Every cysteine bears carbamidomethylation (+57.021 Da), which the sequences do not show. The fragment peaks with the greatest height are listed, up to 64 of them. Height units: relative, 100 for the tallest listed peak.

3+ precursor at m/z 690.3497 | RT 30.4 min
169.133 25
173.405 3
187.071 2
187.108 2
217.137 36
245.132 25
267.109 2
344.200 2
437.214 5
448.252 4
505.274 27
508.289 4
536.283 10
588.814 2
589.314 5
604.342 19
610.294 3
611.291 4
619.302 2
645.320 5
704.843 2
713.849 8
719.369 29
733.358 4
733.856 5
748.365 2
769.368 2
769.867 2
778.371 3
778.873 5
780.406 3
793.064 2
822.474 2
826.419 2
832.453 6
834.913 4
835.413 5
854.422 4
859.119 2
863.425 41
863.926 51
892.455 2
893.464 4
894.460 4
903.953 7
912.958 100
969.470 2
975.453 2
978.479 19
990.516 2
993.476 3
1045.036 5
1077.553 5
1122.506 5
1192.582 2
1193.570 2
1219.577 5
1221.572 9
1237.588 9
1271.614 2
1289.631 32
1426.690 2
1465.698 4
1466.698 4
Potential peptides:
1) LMVGLEHPDSGTIDVGSSVR, high, 99%
PTMs: none; Molecular formula: C87H145N25O31S; Monoisotopic mass: 2068.0259 Da; Precursor error: +0.7 ppm; Cleavages seen: 15 of 19; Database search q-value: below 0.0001; Species: Ferrimicrobium acidiphilum; Neutral mass: 2068.027 Da; Order taken from the database: G11-T12, S17-R20
Identified fragments:
- internal-SV, 187.108
- a2, 217.137
- b2, 245.132
- internal-EH, 267.109
- b3, 344.200
- internal-GLEH, 437.214
- y4, 448.252
- y5, 505.274
- y6, 604.342
- b12-H2O++, 610.294
- b12++, 619.302
- y13++, 645.320
- y14-H2O++, 704.843
- y14++, 713.849
- y7, 719.369
- b14++, 733.358
- b14++ M+1, 733.856
- y15-H2O++, 769.368
- y15-H2O++ M+1, 769.867
- y15++, 778.371
- y15++ M+1, 778.873
- b7, 780.406
- y8, 832.453
- y16++, 834.913
- y16++ M+1, 835.413
- y17-H2O++, 854.422
- y17++, 863.425
- y17++ M+1, 863.926
- y18-H2O++, 903.953
- y18++, 912.958
- y19-H2O++, 969.470
- y19++, 978.479
- y10, 990.516
- y11, 1077.553
- y12, 1192.582
- b12-H2O, 1219.577
- b12, 1237.588
- y13-H2O, 1271.614
- y13, 1289.631
- y14, 1426.690
- b14, 1465.698
- b14 M+1, 1466.698

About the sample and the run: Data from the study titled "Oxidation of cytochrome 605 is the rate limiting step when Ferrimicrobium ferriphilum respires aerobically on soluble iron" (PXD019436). The sample was obtained from Ferrimicrobium acidiphilum DSM 19497. Conditions of this sample: strain: DSM 19497; material: cells. Proteolytic enzyme: trypsin. The peptide ions were fragmented by HCD; the mass spectrometer was Orbitrap Fusion.